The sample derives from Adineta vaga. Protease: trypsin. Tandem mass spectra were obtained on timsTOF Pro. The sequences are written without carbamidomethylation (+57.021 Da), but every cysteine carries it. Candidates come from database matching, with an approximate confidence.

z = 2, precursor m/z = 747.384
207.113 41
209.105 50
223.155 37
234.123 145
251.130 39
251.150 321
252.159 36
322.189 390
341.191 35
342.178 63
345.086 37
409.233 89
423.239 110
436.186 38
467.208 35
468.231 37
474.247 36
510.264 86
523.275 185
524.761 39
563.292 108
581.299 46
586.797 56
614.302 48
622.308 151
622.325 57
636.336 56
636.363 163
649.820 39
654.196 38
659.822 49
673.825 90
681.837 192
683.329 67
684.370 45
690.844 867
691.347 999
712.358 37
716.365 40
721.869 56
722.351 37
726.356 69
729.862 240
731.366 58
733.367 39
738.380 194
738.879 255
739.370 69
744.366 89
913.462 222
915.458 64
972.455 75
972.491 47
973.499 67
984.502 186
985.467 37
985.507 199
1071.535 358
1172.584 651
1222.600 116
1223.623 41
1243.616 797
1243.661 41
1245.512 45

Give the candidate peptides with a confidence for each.
- IHSVSGYNINHPR - near certain, 99%

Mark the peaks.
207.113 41 unknown
209.105 50 unknown
223.155 37 a2+
234.123 145 unknown
251.130 39 unknown
251.150 321 b2+
252.159 36 unknown
322.189 390 unknown
341.191 35 unknown
342.178 63 int NIN
345.086 37 unknown
409.233 89 y3+
423.239 110 unknown
436.186 38 unknown
467.208 35 unknown
468.231 37 unknown
474.247 36 unknown
510.264 86 unknown
523.275 185 y4+
524.761 39 unknown
563.292 108 b6-H2O+
581.299 46 b6+
586.797 56 unknown
614.302 48 unknown
622.308 151 y11++
622.325 57 unknown
636.336 56 unknown
636.363 163 y5+
649.820 39 unknown
654.196 38 unknown
659.822 49 unknown
673.825 90 unknown
681.837 192 y12-H2O++
683.329 67 unknown
684.370 45 unknown
690.844 867 y12++
691.347 999 y12++ iso1
712.358 37 unknown
716.365 40 unknown
721.869 56 unknown
722.351 37 unknown
726.356 69 b7-H2O+
729.862 240 unknown
731.366 58 unknown
733.367 39 y6-NH3+
738.380 194 precursor-H2O++
738.879 255 precursor-NH3++
739.370 69 unknown
744.366 89 b7+
913.462 222 y7+
915.458 64 unknown
972.455 75 unknown
972.491 47 unknown
973.499 67 unknown
984.502 186 unknown
985.467 37 unknown
985.507 199 unknown
1071.535 358 unknown
1172.584 651 unknown
1222.600 116 b11+
1223.623 41 unknown
1243.616 797 y11+
1243.661 41 unknown
1245.512 45 unknown